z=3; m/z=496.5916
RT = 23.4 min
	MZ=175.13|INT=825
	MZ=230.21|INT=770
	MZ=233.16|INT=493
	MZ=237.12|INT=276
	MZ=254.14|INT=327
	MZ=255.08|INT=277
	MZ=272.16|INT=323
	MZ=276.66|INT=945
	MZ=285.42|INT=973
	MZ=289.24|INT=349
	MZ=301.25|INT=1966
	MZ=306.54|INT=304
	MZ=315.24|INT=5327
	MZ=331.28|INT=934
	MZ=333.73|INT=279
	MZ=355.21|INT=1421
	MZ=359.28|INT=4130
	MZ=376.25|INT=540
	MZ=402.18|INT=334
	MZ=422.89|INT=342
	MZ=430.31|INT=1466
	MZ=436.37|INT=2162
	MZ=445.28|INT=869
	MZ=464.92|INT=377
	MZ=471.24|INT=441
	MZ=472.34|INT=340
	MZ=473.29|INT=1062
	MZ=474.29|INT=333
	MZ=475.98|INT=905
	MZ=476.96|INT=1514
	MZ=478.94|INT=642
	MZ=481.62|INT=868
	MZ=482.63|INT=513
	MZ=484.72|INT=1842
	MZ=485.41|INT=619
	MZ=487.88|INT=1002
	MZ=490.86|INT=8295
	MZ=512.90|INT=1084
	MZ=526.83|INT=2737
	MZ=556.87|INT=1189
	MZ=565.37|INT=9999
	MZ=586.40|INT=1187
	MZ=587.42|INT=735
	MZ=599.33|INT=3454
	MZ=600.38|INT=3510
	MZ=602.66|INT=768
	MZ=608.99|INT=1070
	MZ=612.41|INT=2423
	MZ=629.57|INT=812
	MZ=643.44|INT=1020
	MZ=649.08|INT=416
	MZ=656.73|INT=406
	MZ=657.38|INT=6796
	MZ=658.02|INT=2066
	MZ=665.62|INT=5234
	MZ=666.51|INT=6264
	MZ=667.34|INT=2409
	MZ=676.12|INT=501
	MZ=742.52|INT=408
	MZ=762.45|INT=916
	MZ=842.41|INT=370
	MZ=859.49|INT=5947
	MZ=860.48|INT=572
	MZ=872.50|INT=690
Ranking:
#1 [TMT6plex]-ENRPYYFNR (prob. 0.99)
Molecular formula: C65[13C]4H99N18[15N]O18; Monoisotopic mass: 1486.7520 Da; Precursor error: +0.7 ppm; Intensity explained: 59%; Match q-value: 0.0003; From protein: mRNA (2'-O-methyladenosine-N(6)-)-methyltransferase (PCIF1, Q9H4Z3); Organism: Homo sapiens; Order not fixed by the main ion series: none
Peaks accounted for:
- y(8)++, 565.37
- prec-H2O+++, 490.86
- b(8)++, 657.38
- y(6), 859.49
- b(3)++, 315.24
- b(1), 359.28
- b(7)++, 600.38
- y(4), 599.33
- b(6)++, 526.83
- b(3)-NH3, 612.41
- y(3), 436.37
- y(6)++, 430.31
- b(2), 473.29
- a(1), 331.28
- y(5), 762.45
- a(2) or b(5)++, 445.28
- y(1), 175.13
- b(5)-NH3, 872.50
- y(6) 13C, 860.48
- y(6)-NH3, 842.41
- y(2), 289.24
- b(2) 13C, 474.29
- y(2)-NH3, 272.16

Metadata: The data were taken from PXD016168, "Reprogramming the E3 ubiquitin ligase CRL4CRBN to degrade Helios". The sample comes from Homo sapiens. Recorded for this sample: run type: fraction series; strain: Jurkat; material: cells; health: T-cell acute lymphoblastic leukemia cell line; time: 4 hours; tmt channels: vehicle (DMSO) x3, ALV1 1 µM, ALV2 1 µM; fraction: 22. The digestion used trypsin. Acquisition details: instrument Orbitrap Fusion Lumos, fragmentation CID. The fragment scans are low resolution (about ±0.5 m/z).